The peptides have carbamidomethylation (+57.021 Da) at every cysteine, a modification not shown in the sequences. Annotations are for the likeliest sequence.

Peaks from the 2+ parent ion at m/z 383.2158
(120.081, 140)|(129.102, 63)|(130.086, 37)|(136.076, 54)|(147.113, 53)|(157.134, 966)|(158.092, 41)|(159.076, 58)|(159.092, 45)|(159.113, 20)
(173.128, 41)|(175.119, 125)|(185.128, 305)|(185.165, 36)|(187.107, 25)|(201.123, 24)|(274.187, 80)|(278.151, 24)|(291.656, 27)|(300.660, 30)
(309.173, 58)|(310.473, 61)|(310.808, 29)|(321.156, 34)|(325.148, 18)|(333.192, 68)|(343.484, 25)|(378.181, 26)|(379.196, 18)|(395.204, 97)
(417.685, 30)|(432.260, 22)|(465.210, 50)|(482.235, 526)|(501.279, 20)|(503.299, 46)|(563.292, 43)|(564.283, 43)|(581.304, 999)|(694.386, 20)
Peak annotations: y1 at 175.119, y3 at 395.204, y4 at 482.235, y5 at 581.304, y6 at 694.386, b2 at 185.128, y1-NH3 at 158.092, y2-NH3 at 321.156, y3-NH3 at 378.181, y4-NH3 at 465.210, y5-H2O at 563.292, y5-NH3 at 564.283, a2 at 157.134, internal VS-CO at 159.113, internal VS at 187.107, Imm-Y at 136.076
Match: AIVSGYR
Match probability: 99%
Alternatives: none
PTMs: none; Chemical formula: C34H56N10O10; Explained intensity: 76%; Backbone bonds with an ion: 5 of 6; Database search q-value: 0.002; From protein: Fibronectin (fn1b, A0A8C4NUH6); Position in protein: 1022-1028; Organism: Dicentrarchus labrax; Neutral mass: 764.417 Da; Order not fixed by the main ion series: G5-Y6

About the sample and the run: Material from Dicentrarchus labrax was analysed. The study characterises the serum proteome of European sea bass by shotgun proteomics and compares serum from fish vaccinated against red-spotted grouper nervous necrosis nodavirus (RGNNV) with serum from unvaccinated fish. Experimental condition: material: blood serum. Enzyme used for proteolysis: trypsin. The spectra were recorded on Orbitrap Exploris 480.